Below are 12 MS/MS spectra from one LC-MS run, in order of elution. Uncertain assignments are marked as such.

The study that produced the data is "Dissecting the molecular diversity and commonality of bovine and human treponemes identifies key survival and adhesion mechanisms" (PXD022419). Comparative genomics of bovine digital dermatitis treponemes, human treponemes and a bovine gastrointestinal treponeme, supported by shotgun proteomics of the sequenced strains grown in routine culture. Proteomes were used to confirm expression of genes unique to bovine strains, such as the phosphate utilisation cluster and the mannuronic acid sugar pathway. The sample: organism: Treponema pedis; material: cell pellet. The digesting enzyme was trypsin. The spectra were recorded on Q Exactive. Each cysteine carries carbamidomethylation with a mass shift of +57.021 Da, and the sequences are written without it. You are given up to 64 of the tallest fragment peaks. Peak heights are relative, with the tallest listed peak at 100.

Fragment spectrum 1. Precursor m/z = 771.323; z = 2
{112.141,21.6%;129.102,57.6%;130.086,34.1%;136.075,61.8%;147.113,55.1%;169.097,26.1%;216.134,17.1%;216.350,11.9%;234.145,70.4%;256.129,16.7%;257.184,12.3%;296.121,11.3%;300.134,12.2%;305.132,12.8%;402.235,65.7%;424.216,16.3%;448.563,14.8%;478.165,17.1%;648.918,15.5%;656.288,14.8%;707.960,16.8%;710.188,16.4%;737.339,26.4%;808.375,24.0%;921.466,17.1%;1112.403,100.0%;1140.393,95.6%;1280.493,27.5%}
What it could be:
1) ADNCCIAPSEPASK plus a sodium ion in place of a proton (+21.982 Da), site not determined, probability 40%
Marked peaks: [(129.102, "y1-H2O"), (130.086, "y1-NH3"), (147.113, "y1"), (169.097, "int(AP)"), (216.134, "y2-H2O"), (234.145, "y2"), (256.129, "int(APS)"), (402.235, "y4"), (737.339, "y7"), (808.375, "y8"), (921.466, "y9"), (1112.403, "a10"), (1140.393, "b10")]

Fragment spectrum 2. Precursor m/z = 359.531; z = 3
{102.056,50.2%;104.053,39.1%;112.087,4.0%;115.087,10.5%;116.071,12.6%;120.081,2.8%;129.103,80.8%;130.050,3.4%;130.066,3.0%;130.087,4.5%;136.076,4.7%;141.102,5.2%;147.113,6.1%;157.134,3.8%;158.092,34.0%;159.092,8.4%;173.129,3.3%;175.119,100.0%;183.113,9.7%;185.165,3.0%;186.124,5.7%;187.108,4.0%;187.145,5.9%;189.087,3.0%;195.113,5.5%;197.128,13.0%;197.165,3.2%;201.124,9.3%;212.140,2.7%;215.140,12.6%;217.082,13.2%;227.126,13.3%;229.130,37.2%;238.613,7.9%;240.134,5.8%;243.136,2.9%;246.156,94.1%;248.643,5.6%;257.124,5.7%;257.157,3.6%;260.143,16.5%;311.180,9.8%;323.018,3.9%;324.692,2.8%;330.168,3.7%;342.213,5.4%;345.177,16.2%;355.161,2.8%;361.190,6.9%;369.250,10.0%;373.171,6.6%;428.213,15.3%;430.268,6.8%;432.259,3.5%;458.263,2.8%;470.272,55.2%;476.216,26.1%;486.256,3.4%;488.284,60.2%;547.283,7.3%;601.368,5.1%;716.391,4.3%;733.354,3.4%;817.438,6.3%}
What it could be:
1) MKTDIQ(deam)IAR, probability 98%
Matched intensity: 60%
Marked peaks: [(104.053, "imm(M)"), (112.087, "imm(R-NH3)"), (158.092, "y1-NH3"), (175.119, "y1"), (189.087, "int(TD-CO)"), (215.140, "int(IQ(deam)-CO)"), (217.082, "int(TD)"), (229.130, "y2-NH3"), (238.613, "b4^2"), (243.136, "int(IQ(deam))"), (246.156, "y2"), (260.143, "b2"), (330.168, "int(TDI)"), (342.213, "y3-NH3"), (345.177, "int(KTD)"), (361.190, "b3"), (458.263, "int(KTDI)"), (470.272, "y4-H2O"), (476.216, "b4"), (488.284, "y4"), (601.368, "y5"), (716.391, "y6"), (817.438, "y7")]

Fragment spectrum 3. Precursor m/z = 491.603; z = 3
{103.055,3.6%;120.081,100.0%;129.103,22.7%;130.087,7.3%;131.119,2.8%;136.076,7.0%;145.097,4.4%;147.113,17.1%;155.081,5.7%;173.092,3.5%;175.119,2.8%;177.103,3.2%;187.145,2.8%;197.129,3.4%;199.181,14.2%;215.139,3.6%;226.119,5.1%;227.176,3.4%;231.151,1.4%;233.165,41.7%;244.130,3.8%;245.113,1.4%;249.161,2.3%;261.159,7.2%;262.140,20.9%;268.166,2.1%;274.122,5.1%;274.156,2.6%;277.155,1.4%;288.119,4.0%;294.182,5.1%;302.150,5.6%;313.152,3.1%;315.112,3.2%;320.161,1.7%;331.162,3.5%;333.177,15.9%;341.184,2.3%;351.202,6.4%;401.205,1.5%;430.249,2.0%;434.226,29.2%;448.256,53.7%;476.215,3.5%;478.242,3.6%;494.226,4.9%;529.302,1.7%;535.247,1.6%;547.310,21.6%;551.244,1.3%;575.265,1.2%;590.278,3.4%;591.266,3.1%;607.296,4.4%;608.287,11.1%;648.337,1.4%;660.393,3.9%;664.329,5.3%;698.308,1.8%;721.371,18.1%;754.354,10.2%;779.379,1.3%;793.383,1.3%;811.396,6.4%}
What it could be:
1) SDKYIGFIITADK with an M+2 precursor, probability 99%
Matched intensity: 70%
Marked peaks: [(120.081, "imm(F)"), (129.103, "y1-H2O"), (130.087, "y1-NH3"), (136.076, "imm(Y)"), (145.097, "int(TA-CO)"), (147.113, "y1"), (155.081, "int(TA-H2O)"), (173.092, "int(TA)"), (187.145, "int(IT-CO)"), (197.129, "int(IT-H2O)"), (199.181, "int(II-CO)"), (215.139, "int(IT)"), (227.176, "int(II)"), (233.165, "int(FI-CO)"), (244.130, "y2-H2O"), (245.113, "y2-NH3"), (249.161, "int(YI-CO)"), (261.159, "int(FI)"), (262.140, "y2"), (274.156, "y5^2"), (277.155, "int(YI)"), (288.119, "int(TAD)"), (313.152, "b3-H2O"), (331.162, "b3"), (333.177, "y3"), (401.205, "int(ITAD)"), (434.226, "y4"), (476.215, "b4-H2O"), (494.226, "b4"), (529.302, "y5-H2O"), (547.310, "y5"), (590.278, "b5-NH3"), (660.393, "y6"), (664.329, "b6"), (793.383, "b7-H2O"), (811.396, "b7")]

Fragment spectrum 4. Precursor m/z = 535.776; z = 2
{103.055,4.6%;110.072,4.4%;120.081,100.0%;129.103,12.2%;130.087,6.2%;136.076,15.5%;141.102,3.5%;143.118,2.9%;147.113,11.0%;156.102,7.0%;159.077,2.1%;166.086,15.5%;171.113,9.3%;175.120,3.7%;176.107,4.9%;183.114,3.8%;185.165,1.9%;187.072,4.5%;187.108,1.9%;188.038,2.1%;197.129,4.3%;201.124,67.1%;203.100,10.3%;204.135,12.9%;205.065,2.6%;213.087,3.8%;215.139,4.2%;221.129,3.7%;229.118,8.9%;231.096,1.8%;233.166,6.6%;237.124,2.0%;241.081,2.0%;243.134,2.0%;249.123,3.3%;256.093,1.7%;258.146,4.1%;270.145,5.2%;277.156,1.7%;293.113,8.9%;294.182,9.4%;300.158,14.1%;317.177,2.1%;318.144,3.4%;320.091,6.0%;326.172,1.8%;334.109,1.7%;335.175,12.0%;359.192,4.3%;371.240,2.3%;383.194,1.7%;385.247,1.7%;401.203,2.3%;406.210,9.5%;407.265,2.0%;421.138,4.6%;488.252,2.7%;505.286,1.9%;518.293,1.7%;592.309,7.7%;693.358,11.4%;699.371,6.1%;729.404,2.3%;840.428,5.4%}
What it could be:
1) DIFTSVAMGK with an M+2 precursor, probability 99%
Matched intensity: 61%
Marked peaks: [(120.081, "imm(F)"), (129.103, "y1-H2O"), (130.087, "y1-NH3"), (143.118, "int(VA-CO)"), (147.113, "y1"), (171.113, "int(VA)"), (187.108, "y2-NH3"), (201.124, "a2"), (204.135, "y2"), (221.129, "int(FT-CO)"), (229.118, "b2"), (249.123, "int(FT)"), (258.146, "int(SVA)"), (318.144, "y3-NH3"), (335.175, "y3"), (359.192, "int(TSVA)"), (406.210, "y4"), (488.252, "y5-NH3"), (505.286, "y5"), (592.309, "y6"), (693.358, "y7"), (840.428, "y8")]

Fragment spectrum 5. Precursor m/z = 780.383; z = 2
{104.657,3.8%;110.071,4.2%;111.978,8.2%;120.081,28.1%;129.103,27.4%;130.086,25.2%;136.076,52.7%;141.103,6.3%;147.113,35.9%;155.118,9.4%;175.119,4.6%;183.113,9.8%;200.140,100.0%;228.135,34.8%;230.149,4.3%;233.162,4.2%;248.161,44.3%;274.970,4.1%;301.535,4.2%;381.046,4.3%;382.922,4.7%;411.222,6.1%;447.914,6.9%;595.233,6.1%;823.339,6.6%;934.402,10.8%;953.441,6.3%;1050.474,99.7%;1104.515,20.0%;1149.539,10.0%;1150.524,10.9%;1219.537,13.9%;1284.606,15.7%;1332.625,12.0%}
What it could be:
1) NLLDGLTGEDVYTK plus a sodium ion in place of a proton (+21.982 Da), site not determined, probability 90%
Marked peaks: [(129.103, "y1-H2O"), (130.086, "y1-NH3"), (136.076, "imm(Y)"), (147.113, "y1"), (200.140, "a2"), (228.135, "b2"), (230.149, "y2-H2O"), (248.161, "y2"), (411.222, "y3"), (934.402, "y8"), (1050.474, "b10"), (1104.515, "y10"), (1149.539, "b11"), (1219.537, "y11"), (1332.625, "y12")]

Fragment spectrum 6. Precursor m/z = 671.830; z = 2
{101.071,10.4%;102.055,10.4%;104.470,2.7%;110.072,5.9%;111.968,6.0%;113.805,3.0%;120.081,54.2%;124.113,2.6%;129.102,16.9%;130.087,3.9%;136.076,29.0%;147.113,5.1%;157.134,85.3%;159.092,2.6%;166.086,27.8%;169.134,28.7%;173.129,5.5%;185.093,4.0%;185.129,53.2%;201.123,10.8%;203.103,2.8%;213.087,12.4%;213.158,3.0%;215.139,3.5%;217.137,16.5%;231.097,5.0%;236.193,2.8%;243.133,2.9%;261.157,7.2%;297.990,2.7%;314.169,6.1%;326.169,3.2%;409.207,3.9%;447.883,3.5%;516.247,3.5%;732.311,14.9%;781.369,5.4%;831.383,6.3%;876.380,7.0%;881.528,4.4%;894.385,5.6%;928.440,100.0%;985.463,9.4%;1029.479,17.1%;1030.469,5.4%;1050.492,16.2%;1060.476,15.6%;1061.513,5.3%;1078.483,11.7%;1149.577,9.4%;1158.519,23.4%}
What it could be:
1) ALETPVSEQTVF with a sodium ion in place of a proton (+21.982 Da); the site is not settled, probability 90%
Marked peaks: [(101.071, "imm(Q)"), (102.055, "imm(E)"), (120.081, "imm(F)"), (157.134, "a2"), (166.086, "y1"), (173.129, "int(TV-CO)"), (185.129, "b2"), (201.123, "int(TV)"), (203.103, "int(ET-CO)"), (213.087, "int(ET-H2O)"), (215.139, "int(LE-CO)"), (231.097, "int(ET)"), (243.133, "int(LE)"), (314.169, "b3"), (732.311, "y6"), (831.383, "y7"), (928.440, "y8"), (1029.479, "y9"), (1060.476, "b10-H2O"), (1078.483, "b10"), (1158.519, "y10")]

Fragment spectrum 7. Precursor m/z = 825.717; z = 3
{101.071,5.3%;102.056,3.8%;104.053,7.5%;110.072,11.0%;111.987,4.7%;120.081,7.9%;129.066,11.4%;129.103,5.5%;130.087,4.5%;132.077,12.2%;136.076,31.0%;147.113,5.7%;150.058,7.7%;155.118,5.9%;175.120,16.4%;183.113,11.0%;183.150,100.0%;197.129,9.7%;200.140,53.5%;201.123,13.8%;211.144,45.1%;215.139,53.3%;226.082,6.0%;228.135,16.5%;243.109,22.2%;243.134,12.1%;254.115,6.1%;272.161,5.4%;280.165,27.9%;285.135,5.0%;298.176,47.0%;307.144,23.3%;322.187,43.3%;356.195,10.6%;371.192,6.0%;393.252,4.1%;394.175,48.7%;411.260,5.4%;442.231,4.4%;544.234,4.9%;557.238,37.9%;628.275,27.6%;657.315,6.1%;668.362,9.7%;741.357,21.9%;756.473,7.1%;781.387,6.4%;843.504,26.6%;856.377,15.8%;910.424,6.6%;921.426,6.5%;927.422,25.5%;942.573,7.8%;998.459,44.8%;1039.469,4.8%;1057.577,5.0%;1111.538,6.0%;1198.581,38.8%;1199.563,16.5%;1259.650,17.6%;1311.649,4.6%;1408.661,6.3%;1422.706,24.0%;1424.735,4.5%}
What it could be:
1) HFQMIYTPSSMLEEGTSVDFR, probability 90%
Matched intensity: 15% | Peptide ends: one end was not made by the enzyme
Marked peaks: [(101.071, "imm(Q)"), (102.056, "imm(E)"), (104.053, "imm(M)"), (110.072, "imm(H)"), (120.081, "imm(F)"), (136.076, "imm(Y)"), (175.120, "y1"), (285.135, "b2"), (322.187, "y2"), (544.234, "b4"), (657.315, "b5"), (781.387, "y7"), (910.424, "y8"), (921.426, "b7"), (1039.469, "y9")]

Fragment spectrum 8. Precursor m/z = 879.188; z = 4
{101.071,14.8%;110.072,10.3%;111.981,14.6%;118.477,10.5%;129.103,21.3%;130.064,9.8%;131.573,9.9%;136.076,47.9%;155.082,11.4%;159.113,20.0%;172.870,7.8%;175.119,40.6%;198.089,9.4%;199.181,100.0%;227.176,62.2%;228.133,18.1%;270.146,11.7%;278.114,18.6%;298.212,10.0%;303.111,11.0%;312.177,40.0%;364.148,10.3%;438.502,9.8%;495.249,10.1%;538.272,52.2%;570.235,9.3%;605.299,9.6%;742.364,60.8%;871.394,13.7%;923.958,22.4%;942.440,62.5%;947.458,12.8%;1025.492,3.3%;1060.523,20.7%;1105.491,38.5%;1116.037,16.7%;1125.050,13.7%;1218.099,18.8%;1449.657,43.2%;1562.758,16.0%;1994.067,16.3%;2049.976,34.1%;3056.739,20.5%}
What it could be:
1) LIASENYSSLSVQAAMGNLLTDKYAEGFPEHR with an M+2 precursor, probability 80%
2) LIASENYSSLSVQ(deam)AAMGNLLTDKYAEGFPEHR with an M+1 precursor, probability 10%
A deamidated peptide is hard to tell from a heavier isotope of the unmodified one.
Marked peaks (best match): [(101.071, "imm(Q)"), (110.072, "imm(H)"), (136.076, "imm(Y)"), (175.119, "y1"), (199.181, "a2"), (227.176, "b2"), (228.133, "int(VQ)"), (278.114, "int(NY)"), (298.212, "b3"), (303.111, "int(MGN)"), (312.177, "y2"), (364.148, "int(YAE)"), (538.272, "y4"), (742.364, "y6"), (871.394, "y7"), (923.958, "y16^2"), (942.440, "y8"), (947.458, "b9-H2O"), (1060.523, "y19^2"), (1105.491, "y9"), (1116.037, "y20-NH3^2"), (1449.657, "y12"), (1562.758, "y13")]

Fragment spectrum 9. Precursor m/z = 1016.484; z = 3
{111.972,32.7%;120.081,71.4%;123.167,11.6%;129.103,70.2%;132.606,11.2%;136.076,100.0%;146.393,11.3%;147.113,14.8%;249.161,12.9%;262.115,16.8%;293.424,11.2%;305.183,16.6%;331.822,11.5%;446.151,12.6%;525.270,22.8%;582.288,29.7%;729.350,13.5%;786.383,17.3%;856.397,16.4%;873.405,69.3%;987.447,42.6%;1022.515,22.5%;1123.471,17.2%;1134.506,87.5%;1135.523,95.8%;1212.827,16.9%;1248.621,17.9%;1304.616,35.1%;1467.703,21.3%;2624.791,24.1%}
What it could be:
1) TKYAADATSLINDDNFGIFNSGFGGYGTK with an M+3 precursor, probability 80%
2) TKYAADATSLIN(deam)DDNFGIFNSGFGGYGTK with an M+2 precursor, probability 5%
A deamidated peptide is hard to tell from a heavier isotope of the unmodified one.
Marked peaks (best match): [(120.081, "imm(F)"), (129.103, "y1-H2O"), (136.076, "imm(Y)"), (147.113, "y1"), (305.183, "y3"), (525.270, "y5"), (582.288, "y6"), (729.350, "y7"), (786.383, "y8"), (856.397, "y9-NH3"), (873.405, "y9"), (987.447, "y10"), (1022.515, "b10"), (1134.506, "y11"), (1304.616, "y13")]

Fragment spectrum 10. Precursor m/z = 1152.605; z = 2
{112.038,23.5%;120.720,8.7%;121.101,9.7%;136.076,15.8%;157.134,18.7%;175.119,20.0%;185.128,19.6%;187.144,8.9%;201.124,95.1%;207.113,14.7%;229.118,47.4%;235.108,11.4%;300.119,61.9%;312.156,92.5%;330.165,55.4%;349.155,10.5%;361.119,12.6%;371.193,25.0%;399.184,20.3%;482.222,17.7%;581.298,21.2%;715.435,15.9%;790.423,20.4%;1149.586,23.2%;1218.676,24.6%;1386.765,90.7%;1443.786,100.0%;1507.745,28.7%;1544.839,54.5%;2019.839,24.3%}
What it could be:
1) AIVDACETGPATTIISGLAVGMR with an M+1 precursor, probability 90%
Matched intensity: 39%
Marked peaks: [(157.134, "a2"), (175.119, "y1"), (185.128, "b2"), (361.119, "int(ACE)"), (371.193, "int(PATT)"), (790.423, "y8"), (1218.676, "y12"), (1386.765, "y14"), (1443.786, "y15"), (1544.839, "y16")]

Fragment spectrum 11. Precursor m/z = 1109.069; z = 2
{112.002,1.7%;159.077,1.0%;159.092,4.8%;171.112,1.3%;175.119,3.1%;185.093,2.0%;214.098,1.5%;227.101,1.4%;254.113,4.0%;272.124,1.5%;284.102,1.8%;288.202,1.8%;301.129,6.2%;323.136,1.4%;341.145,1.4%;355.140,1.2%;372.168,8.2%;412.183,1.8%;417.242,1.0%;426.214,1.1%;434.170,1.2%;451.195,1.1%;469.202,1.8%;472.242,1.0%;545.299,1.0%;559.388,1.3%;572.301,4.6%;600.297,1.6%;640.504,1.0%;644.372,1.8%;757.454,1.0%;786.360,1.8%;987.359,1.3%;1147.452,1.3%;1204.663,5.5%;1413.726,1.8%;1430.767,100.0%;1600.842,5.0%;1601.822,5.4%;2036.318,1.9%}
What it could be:
1) GEPSSSAGIPESFNVLVQELR with an M+1 precursor, probability 90%
Matched intensity: 71%
Marked peaks: [(159.077, "a2"), (171.112, "int(GI)"), (175.119, "y1"), (185.093, "int(PS)"), (227.101, "int(EP)"), (254.113, "int(PSS-H2O)"), (272.124, "int(PSS)"), (288.202, "y2"), (417.242, "y3"), (545.299, "y4"), (644.372, "y5"), (757.454, "y6"), (786.360, "b9"), (1204.663, "y10"), (1413.726, "y12-NH3"), (1430.767, "y12"), (1600.842, "y14")]

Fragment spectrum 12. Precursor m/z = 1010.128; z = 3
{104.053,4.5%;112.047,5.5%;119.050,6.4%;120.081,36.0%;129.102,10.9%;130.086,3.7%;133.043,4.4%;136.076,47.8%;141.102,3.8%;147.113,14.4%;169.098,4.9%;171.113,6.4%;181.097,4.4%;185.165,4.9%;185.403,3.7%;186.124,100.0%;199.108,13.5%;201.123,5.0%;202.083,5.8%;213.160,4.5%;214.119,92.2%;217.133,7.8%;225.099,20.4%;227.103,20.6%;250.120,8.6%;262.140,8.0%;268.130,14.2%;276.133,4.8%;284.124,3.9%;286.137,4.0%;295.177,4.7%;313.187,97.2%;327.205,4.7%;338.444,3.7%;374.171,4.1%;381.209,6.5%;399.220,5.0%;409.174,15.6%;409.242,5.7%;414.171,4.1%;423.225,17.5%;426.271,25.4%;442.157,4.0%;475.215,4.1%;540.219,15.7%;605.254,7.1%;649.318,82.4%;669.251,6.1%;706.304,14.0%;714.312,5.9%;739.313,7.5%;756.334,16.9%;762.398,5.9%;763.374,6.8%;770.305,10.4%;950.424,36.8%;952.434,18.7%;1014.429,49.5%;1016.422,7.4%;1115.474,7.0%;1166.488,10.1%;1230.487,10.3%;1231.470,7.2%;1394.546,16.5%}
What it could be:
1) NVVLIDSMPTSLSNYYDTPFTEMM(ox)DK with an M+1 precursor, probability 75%
2) NVVLIDSMPTSLSN(deam)YYDTPFTEMM(ox)DK, probability 10%
A deamidated peptide is hard to tell from a heavier isotope of the unmodified one.
Marked peaks (best match): [(104.053, "imm(M)"), (120.081, "imm(F)"), (129.102, "y1-H2O"), (130.086, "y1-NH3"), (136.076, "imm(Y)"), (147.113, "y1"), (171.113, "int(PT-CO)"), (181.097, "int(PT-H2O)"), (185.165, "int(VL-CO)"), (186.124, "a2"), (199.108, "int(PT)"), (201.123, "int(SL)"), (202.083, "int(SN)"), (213.160, "int(VL)"), (214.119, "b2"), (262.140, "y2"), (295.177, "b3-H2O"), (313.187, "b3"), (409.174, "y3"), (409.242, "b4-NH3"), (426.271, "b4"), (442.157, "int(YYD)"), (475.215, "int(PFTE)"), (540.219, "y4"), (669.251, "y5"), (706.304, "y6-CH4SO"), (770.305, "y6"), (950.424, "y8-CH4SO"), (1014.429, "y8"), (1115.474, "y9")]